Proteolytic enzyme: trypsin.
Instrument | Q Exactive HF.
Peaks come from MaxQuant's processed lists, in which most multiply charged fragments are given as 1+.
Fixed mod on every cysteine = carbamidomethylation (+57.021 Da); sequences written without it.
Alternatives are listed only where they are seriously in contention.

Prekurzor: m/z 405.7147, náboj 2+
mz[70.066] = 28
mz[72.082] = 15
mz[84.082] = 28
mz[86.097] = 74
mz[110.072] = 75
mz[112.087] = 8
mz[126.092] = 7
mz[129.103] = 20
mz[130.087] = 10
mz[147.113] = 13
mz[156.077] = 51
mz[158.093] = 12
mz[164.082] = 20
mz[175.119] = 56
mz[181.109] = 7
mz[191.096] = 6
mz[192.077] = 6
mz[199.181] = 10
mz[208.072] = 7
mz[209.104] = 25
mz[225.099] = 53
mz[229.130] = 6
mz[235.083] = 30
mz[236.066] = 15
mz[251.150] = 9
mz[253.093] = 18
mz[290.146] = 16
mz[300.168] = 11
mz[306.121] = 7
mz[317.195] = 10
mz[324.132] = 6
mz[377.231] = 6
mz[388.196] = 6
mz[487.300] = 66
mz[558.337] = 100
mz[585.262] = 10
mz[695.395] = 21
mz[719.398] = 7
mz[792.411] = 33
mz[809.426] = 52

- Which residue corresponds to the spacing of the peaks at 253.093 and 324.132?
  A gap of 71.039 fits alanine (A), residue mass 71.037.

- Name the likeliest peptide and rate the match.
  N(deam)HAGIAAR (confidence 0.99)

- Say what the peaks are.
  Imm-L/I 86.097
Imm-H 110.072
Imm-R-NH3 112.087
y1-NH3 158.093
y1 175.119
int. HA-CO 181.109
int. HA 209.104
a2 225.099
y2-NH3 229.130
b2-H2O 235.083
b2-NH3 236.066
b2 253.093
y3-NH3 300.168
b3-H2O 306.121
y3 317.195
b3 324.132
y5 487.300
y6 558.337
y7 695.395

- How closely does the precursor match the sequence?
  Error +0.6 ppm vs. calculated m/z 405.7145.

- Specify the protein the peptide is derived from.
  Sulfur carrier protein CysO (cysO1, A0ABY3Z2F5), residues 38 to 45.

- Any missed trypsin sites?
  None.

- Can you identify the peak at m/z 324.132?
  At m/z 324.132: b3, corresponding to the first 3 residues (NHA), charge 1+.